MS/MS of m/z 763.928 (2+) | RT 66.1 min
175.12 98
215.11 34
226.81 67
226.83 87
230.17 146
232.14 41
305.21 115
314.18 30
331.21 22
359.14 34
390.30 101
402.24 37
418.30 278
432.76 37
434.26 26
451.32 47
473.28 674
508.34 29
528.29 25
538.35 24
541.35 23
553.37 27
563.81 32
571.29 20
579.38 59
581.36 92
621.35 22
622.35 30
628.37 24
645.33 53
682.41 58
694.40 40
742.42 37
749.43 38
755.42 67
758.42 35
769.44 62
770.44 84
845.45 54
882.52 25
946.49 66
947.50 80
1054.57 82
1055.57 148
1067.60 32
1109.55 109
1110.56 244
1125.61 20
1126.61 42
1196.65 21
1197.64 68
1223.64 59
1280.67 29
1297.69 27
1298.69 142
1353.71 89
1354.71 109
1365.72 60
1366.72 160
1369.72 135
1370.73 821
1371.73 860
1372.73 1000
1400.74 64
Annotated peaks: 175.12 -> y1 +R; 232.14 -> y2 +G; 331.21 -> y3 +V; 402.24 -> y4 +A; 473.28 -> y5 +A; 645.33 -> y7 +GD; 758.42 -> y8 +L; 845.45 -> y9 +S; 946.49 -> y10 +T; 1109.55 -> y11 +Y; 418.30 -> b1 +(tmtpro)-L; 581.36 -> b2 +Y; 682.41 -> b3 +T; 769.44 -> b4 +S; 882.52 -> b5 +L; 1054.57 -> b7 +GD; 1125.61 -> b8 +A; 1196.65 -> b9 +A; 215.11 -> y2-NH3; 314.18 -> y3-NH3; 390.30 -> a1; 553.37 -> a2; 755.42 -> precursor-NH3++; 305.21 -> cleaved tag
Suggested sequence: (tmtpro)-LYTSLGDAAVGR (99%)
Formula: C61[13C]7H112N16[15N]2O21
Intensity explained: 30%
Bonds covered: 10 of 11
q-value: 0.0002
Measured neutral mass: 1525.841 Da
Order not fixed by the main ion series: G6-D7

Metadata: Digestion was done with trypsin. Instrument | Orbitrap Fusion Lumos.